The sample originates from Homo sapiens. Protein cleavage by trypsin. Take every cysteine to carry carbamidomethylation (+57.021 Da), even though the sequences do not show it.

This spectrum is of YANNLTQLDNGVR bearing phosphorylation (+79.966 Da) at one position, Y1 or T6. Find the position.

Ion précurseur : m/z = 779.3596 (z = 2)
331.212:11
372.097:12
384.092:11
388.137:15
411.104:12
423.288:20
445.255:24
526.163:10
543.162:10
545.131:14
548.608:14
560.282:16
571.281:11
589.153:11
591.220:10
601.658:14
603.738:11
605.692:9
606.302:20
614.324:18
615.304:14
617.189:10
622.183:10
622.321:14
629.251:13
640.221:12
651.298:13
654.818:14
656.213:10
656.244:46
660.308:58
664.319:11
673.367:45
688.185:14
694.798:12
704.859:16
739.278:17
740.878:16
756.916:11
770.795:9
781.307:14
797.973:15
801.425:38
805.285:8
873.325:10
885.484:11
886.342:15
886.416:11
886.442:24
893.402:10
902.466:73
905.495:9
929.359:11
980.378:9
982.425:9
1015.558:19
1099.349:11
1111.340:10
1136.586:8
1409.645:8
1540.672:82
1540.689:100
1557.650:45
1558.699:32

The modified site is Y1, giving Y[Phospho]ANNLTQLDNGVR. The signal assigned to b5 at 656.244, y8 at 902.466 and y9 at 1015.558 is compatible with Y1 and not with T6.

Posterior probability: 99%
Ions assigned: [(331.212, "y3"), (445.255, "y4"), (560.282, "y5"), (673.367, "y6"), (801.425, "y7"), (902.466, "y8"), (1015.558, "y9"), (622.321, "y11^2"), (543.162, "b4"), (656.244, "b5"), (411.104, "b3-18"), (739.278, "b6-18")]